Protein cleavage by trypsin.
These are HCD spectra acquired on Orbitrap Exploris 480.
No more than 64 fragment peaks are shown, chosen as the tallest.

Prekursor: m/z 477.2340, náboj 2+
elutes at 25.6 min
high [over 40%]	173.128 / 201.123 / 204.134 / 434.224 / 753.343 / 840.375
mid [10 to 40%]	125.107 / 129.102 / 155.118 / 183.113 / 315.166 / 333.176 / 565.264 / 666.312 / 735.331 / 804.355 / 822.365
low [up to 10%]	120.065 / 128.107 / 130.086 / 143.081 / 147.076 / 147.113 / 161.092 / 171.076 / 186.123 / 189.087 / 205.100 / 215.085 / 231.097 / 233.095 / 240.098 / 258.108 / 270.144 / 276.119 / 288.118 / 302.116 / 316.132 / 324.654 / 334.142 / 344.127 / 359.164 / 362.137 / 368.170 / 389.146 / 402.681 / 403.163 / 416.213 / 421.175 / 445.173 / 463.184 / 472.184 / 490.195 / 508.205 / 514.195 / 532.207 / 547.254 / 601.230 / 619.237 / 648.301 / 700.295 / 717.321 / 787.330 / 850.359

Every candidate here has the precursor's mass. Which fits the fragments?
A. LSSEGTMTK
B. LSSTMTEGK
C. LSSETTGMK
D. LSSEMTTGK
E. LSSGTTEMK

LSSTMTEGK, listed as B. Matched b and y ions by option: 5 for A, 9 for B, 5 for C, 6 for D and 5 for E.

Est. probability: 99%
Peaks accounted for: 129.102 is y(1)-H2O, 130.086 is y(1)-NH3, 147.113 is y(1), 161.092 is ST-CO internal, 171.076 is ST-H2O internal, 173.128 is a(2), 183.113 is b(2)-H2O, 186.123 is y(2)-H2O, 189.087 is ST internal, 201.123 is b(2), 204.134 is y(2), 205.100 is TM-CO internal, 215.085 is TM-H2O internal, 231.097 is TE internal, 233.095 is TM internal, 258.108 is SST-H2O internal, 270.144 is b(3)-H2O, 276.119 is SST internal, 288.118 is TEG internal, 315.166 is y(3)-H2O, 316.132 is TMT-H2O internal, 324.654 is y(6)-H2O^2+, 333.176 is y(3), 334.142 is TMT internal, 344.127 is MTE-H2O internal, 362.137 is MTE internal, 368.170 is y(7)-H2O^2+, 416.213 is y(4)-H2O, 421.175 is STMT internal, 434.224 is y(4), 463.184 is TMTE internal, 547.254 is y(5)-H2O, 565.264 is y(5), 648.301 is y(6)-H2O, 666.312 is y(6), 735.331 is y(7)-H2O, 753.343 is y(7), 822.365 is y(8)-H2O, 840.375 is y(8)